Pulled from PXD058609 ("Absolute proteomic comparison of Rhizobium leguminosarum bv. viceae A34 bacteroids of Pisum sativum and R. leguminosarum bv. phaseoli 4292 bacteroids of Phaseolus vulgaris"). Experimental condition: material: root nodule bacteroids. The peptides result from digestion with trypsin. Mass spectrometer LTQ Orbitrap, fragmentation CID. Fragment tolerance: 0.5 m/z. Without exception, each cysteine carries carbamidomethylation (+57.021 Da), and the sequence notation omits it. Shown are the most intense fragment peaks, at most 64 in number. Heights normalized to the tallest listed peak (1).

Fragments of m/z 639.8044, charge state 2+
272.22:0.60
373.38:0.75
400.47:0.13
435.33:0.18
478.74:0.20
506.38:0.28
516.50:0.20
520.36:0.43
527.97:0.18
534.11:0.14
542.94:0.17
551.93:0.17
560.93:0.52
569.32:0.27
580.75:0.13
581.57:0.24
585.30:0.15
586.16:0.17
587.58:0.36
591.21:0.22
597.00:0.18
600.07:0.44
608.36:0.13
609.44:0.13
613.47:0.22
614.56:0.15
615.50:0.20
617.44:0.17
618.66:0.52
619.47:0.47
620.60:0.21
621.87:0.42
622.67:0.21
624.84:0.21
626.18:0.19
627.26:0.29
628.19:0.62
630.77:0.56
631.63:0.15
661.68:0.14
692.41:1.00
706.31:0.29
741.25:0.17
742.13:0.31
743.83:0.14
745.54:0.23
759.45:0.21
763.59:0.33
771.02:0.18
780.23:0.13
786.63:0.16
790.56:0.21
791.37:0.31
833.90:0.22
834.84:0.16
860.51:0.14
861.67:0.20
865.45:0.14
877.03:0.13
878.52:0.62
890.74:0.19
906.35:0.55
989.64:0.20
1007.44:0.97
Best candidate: SALEDAGDFTPR
Chance of being right: 99%
Not ruled out: none in contention
Molecular formula: C54H83N15O21 | Intensity explained: 39% | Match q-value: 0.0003 | Residues the ladder does not order: S1-A2, G7-D8, T10-R12
Ion assignments:
| m/z | ion |
|---|---|
| 272.22 | y2 or b3 |
| 373.38 | y3 |
| 520.36 | y4 |
| 560.93 | y10++ |
| 569.32 | b6-H2O |
| 587.58 | b6 or y11-H2O++ |
| 630.77 | p-H2O++ |
| 692.41 | y6 |
| 759.45 | b8 |
| 763.59 | y7 |
| 878.52 | y8 |
| 906.35 | b9 |
| 1007.44 | y9 |